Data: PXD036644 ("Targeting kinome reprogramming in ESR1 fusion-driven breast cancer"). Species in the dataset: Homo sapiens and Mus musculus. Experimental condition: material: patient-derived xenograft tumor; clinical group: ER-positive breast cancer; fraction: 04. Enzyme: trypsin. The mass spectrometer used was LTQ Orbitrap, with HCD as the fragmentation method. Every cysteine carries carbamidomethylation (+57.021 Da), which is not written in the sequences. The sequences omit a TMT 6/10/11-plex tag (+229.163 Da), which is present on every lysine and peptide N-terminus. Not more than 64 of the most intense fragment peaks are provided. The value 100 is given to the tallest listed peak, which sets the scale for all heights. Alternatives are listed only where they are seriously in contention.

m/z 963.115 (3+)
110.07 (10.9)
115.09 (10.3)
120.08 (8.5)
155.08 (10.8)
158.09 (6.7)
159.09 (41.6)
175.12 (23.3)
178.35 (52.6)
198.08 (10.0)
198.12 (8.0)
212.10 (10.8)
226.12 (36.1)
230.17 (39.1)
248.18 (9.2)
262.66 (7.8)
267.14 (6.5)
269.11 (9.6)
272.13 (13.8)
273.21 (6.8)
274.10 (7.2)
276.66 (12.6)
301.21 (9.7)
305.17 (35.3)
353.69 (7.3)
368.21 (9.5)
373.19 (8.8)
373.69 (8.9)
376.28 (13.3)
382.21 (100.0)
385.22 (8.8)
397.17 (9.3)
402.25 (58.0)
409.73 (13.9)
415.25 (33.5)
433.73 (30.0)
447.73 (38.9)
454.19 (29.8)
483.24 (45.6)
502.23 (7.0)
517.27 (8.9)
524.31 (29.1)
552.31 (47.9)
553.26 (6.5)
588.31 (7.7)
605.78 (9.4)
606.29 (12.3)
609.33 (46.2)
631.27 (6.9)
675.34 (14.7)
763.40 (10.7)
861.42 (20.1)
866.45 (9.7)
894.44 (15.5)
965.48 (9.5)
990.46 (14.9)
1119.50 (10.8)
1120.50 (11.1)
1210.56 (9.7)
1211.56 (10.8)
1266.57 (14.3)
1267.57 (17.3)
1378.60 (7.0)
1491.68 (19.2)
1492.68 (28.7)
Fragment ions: {"y1": 175.12, "y3": 402.25, "y4": 517.27, "y5": 588.31, "y6": 675.34, "y7": 861.42, "y8": 990.46, "y9": 1119.50, "y10": 1266.57, "y12": 1491.68, "b1": 301.21, "b2": 415.25, "b3": 552.31, "b3^2+": 276.66, "b4": 609.33, "b4^2+": 305.17, "b5^2+": 353.69, "b6": 763.40, "b6^2+": 382.21, "b7": 894.44, "b7^2+": 447.73, "b8": 965.48, "b8^2+": 483.24, "b10": 1210.56, "b10^2+": 605.78, "y1-NH3": 158.09, "y2-NH3": 272.13, "y3-NH3": 385.22, "b6-NH3^2+": 373.69, "a1": 273.21, "a3": 524.31, "a7": 866.45, "internal GP": 155.08, "internal PQ-CO": 198.12, "internal GPG": 212.10, "internal PQ": 226.12, "internal SAD": 274.10, "internal PQF": 373.19, "internal PQFE": 502.23, "internal PQFEE": 631.27, "H immonium": 110.07, "F immonium": 120.08, "W immonium": 159.09, "tag ion": 230.17, "b10^2+ isotope": 606.29, "y9 isotope": 1120.50, "b10 isotope": 1211.56, "y10 isotope": 1267.57, "y12 isotope": 1492.68}
First choice: ANHGPGMAMNWPQFEEWSADLNR (confidence 0.99)
Formula: C124[13C]4H184N35[15N]O37S2
Calculated mass: 2886.3169 Da
Matched intensity: 81%
Backbone bonds with an ion: 19 of 22
Residues whose order the peaks leave open: M9-N10, P12-Q13, L21-N22